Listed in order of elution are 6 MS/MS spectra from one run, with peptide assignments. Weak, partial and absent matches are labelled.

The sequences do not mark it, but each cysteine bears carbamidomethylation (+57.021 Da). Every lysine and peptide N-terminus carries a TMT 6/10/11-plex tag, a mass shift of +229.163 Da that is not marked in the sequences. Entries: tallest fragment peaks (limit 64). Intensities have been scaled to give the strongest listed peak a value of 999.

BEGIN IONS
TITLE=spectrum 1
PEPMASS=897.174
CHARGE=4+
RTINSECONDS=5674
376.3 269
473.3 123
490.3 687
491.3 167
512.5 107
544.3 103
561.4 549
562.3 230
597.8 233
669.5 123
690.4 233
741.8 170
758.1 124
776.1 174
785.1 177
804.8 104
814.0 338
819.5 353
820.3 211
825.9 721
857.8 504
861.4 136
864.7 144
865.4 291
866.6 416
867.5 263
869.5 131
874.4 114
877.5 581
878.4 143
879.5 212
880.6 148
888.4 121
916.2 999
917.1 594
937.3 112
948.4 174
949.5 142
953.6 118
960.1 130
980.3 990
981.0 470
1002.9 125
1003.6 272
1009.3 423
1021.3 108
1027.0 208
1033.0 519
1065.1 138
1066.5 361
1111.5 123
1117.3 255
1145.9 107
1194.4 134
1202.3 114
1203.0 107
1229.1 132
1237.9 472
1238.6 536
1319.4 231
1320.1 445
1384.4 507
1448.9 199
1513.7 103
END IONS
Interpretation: YCGHLYGLGSGSSYVQN[Deamidated]GTGNAYEEEANK picked at isotope +1 (moderate) or YCGHLYGLGSGSSYVQNGTGN[Deamidated]AYEEEANK picked at isotope +1 (very weak)
Protein match: CCR4-NOT transcription complex subunit 7 (CNOT7, Q9UIV1)
Annotated peaks (best match): 376.3 -> y1; 473.3 -> y2-NH3; 490.3 -> y2; 491.3 -> y2 M+1; 512.5 -> b6 2+; 544.3 -> y3-NH3; 561.4 -> y3; 562.3 -> y3 M+1; 669.5 -> b10 2+; 690.4 -> y4; 785.1 -> b13 2+; 814.0 -> y13 2+; 819.5 -> y5; 820.3 -> y5 M+1; 866.6 -> b14 2+; 916.2 -> b15 2+; 948.4 -> y6; 980.3 -> b16 2+; 1009.3 -> y16 2+; 1065.1 -> y28 3+; 1066.5 -> b18 2+; 1111.5 -> y7; 1202.3 -> b21 2+; 1237.9 -> b22 2+; 1319.4 -> b23 2+

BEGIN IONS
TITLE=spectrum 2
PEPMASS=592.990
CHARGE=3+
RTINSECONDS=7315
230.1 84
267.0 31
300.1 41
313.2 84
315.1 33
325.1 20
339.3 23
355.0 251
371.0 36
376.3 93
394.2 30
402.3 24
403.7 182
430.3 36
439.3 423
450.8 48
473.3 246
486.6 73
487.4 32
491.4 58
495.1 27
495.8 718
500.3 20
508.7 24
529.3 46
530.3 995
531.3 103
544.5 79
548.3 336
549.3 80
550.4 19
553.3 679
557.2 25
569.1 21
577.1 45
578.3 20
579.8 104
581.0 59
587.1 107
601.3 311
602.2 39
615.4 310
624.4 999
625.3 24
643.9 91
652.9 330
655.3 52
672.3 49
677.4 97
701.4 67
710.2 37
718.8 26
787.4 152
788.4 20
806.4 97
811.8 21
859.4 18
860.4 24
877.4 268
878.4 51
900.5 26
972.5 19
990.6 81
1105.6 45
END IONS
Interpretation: not identified

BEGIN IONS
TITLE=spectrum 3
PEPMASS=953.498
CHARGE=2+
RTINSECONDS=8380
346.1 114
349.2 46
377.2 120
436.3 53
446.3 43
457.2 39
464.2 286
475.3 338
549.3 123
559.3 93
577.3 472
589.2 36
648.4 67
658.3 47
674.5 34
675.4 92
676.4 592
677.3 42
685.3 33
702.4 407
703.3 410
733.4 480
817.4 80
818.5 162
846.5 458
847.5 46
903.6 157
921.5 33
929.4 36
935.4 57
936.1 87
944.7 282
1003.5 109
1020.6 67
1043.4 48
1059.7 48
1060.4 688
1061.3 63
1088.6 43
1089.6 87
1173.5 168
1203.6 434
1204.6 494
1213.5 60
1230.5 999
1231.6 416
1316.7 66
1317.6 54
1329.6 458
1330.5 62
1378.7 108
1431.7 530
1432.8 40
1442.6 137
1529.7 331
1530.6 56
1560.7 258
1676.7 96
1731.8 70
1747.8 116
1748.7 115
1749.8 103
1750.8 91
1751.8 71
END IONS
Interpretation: FSLVGIGGQDLN[Deamidated]EGNR (moderate) or FSLVGIGGQ[Deamidated]DLNEGNR (very weak)
Protein match: Plastin-2 (LCP1, P13796)
Annotated peaks (best match): 346.1 -> y3; 349.2 -> a1; 377.2 -> b1; 436.3 -> a2; 446.3 -> b2-H2O; 457.2 -> y4-H2O; 464.2 -> b2; 475.3 -> y4; 549.3 -> a3; 559.3 -> b3-H2O; 577.3 -> b3; 648.4 -> a4; 658.3 -> b4-H2O; 676.4 -> b4; 677.3 -> b4 M+1; 685.3 -> y6-H2O; 703.3 -> y6; 733.4 -> b5; 818.5 -> a6; 846.5 -> b6; 847.5 -> b6 M+1; 903.6 -> b7; 929.4 -> y8-NH3; 944.7 -> p-H2O 2+; 1003.5 -> y9; 1043.4 -> y10-NH3; 1060.4 -> y10; 1061.3 -> y10 M+1; 1088.6 -> b9; 1173.5 -> y11; 1203.6 -> b10; 1213.5 -> y12-NH3; 1230.5 -> y12; 1231.6 -> y12 M+1; 1316.7 -> b11; 1317.6 -> b11 M+1; 1329.6 -> y13; 1330.5 -> y13 M+1; 1431.7 -> b12; 1432.8 -> b12 M+1; 1442.6 -> y14; 1529.7 -> y15; 1530.6 -> y15 M+1; 1560.7 -> b13; 1731.8 -> b15

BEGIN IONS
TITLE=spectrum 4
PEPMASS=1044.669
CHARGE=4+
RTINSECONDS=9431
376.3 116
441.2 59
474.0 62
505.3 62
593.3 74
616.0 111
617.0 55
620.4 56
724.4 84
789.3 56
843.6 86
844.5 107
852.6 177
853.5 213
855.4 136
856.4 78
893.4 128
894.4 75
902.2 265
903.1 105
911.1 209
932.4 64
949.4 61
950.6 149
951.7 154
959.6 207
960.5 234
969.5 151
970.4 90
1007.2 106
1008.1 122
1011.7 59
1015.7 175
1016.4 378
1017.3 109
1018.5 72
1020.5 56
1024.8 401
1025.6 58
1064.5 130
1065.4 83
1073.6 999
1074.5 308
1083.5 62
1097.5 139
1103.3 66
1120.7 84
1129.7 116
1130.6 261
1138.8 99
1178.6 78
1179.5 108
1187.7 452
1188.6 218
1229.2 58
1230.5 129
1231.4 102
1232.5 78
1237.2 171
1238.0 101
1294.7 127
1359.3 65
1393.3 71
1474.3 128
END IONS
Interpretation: FSEMMNNM[Oxidation]GGDEDVDLPEVDGADDDSQDS[Phospho]DDEK (moderate) or FSEMMNNM[Oxidation]GGDEDVDLPEVDGADDDS[Phospho]QDSDDEK (very weak)
Protein match: Prostaglandin E synthase 3 (PTGES3, Q15185)
Annotated peaks (best match): 376.3 -> y1; 505.3 -> y2; 593.3 -> b3; 620.4 -> y3; 724.4 -> b4; 789.3 -> y11 2+; 853.5 -> y13 2+; 855.4 -> b5; 856.4 -> b5 M+1; 911.1 -> y14 2+; 960.5 -> y15 2+; 969.5 -> b6; 970.4 -> b6 M+1; 1007.2 -> b16-H2O 2+; 1016.4 -> b16 2+; 1024.8 -> y16 2+; 1064.5 -> b17 2+ or y17-H2O 2+; 1073.6 -> y17 2+; 1083.5 -> b7; 1138.8 -> y19-H3PO4 2+; 1187.7 -> y19 2+; 1230.5 -> b8; 1231.4 -> b8 M+1; 1237.2 -> y20 2+; 1294.7 -> y21 2+; 1359.3 -> y22 2+

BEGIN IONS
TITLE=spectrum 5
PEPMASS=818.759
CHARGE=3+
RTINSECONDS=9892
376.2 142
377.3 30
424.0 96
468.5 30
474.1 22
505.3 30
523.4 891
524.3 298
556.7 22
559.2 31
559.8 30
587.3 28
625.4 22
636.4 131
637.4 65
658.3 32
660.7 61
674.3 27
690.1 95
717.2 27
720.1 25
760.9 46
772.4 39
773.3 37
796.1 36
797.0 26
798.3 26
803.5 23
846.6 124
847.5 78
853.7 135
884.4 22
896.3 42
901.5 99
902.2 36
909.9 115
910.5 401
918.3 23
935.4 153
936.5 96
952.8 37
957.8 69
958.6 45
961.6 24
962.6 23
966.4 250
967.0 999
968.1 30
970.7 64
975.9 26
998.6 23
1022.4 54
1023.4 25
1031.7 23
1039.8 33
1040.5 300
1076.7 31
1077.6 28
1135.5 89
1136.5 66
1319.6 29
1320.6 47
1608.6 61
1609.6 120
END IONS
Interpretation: NDQANYSLNT[Formyl]DDPLIFK (strong)
Calculated monoisotopic mass: 2453.2480 Da | Cleavages seen: 15 of 16 | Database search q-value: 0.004 | Protein match: Adenosine deaminase (ADA, P00813) | Residues whose order the peaks leave open: N1-D2
Annotated peaks: 376.2 -> y1; 377.3 -> y1 M+1; 424.0 -> y5 2+; 505.3 -> y2-H2O; 523.4 -> y2; 524.3 -> y2 M+1; 587.3 -> b3; 625.4 -> b9 2+; 636.4 -> y3; 637.4 -> y3 M+1; 658.3 -> b4; 690.1 -> b10 2+; 772.4 -> b5; 846.6 -> y5; 847.5 -> y5 M+1; 853.7 -> b13 2+; 909.9 -> b14 2+; 935.4 -> b6; 936.5 -> b6 M+1; 961.6 -> y6; 966.4 -> b15 2+; 998.6 -> y15 2+; 1022.4 -> b7; 1023.4 -> b7 M+1; 1040.5 -> b16 2+; 1076.7 -> y7; 1135.5 -> b8; 1136.5 -> b8 M+1; 1319.6 -> y9; 1608.6 -> b12

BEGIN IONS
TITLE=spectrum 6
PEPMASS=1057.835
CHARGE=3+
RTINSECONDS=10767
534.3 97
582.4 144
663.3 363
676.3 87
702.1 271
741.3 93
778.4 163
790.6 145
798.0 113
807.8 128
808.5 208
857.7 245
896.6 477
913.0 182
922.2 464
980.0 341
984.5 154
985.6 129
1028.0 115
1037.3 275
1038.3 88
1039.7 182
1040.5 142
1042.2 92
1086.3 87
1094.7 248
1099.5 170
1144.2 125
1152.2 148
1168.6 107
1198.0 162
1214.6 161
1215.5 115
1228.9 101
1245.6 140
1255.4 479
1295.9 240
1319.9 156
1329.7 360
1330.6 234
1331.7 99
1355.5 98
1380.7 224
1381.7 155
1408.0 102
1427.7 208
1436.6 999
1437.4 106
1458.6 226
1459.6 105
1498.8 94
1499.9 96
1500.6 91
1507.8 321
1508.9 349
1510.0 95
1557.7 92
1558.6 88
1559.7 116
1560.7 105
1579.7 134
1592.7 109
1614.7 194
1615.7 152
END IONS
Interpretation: APLATGEDDDDEVPDLVENFDEASK with a sodium ion in place of a proton (+21.982 Da); the site is not settled (strong)
Protein match: Transcription factor BTF3 (BTF3, P20290)
Annotated peaks: 534.3 -> y3; 582.4 -> b4; 663.3 -> y4; 778.4 -> y5; 807.8 -> y12 2+; 857.7 -> y13 2+; 896.6 -> b15 2+; 922.2 -> y14 2+; 984.5 -> b8; 1037.3 -> y16 2+; 1039.7 -> y7; 1040.5 -> y7 M+1; 1094.7 -> y17 2+; 1099.5 -> b9; 1152.2 -> y18 2+; 1168.6 -> y8; 1198.0 -> b20 2+; 1214.6 -> b10; 1215.5 -> b10 M+1; 1255.4 -> b21 2+; 1295.9 -> y21 2+; 1329.7 -> b11; 1330.6 -> b11 M+1; 1380.7 -> y10; 1381.7 -> y10 M+1; 1436.6 -> y24 2+; 1458.6 -> b12; 1459.6 -> b12 M+1; 1557.7 -> b13; 1558.6 -> b13 M+1; 1614.7 -> y12; 1615.7 -> y12 M+1

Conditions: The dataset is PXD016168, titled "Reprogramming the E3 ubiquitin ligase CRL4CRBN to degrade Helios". This sample is of Homo sapiens origin. Recorded for this sample: run type: fraction series; strain: Jurkat; material: cells; health: T-cell acute lymphoblastic leukemia cell line; time: 4 hours; tmt channels: vehicle (DMSO) x3, ALV1 1 µM, ALV2 1 µM; fraction: 2. The peptides come from proteins digested with trypsin. The mass spectrometer used was Orbitrap Fusion Lumos, with CID as the fragmentation method. Fragment m/z values are accurate only to about 0.5.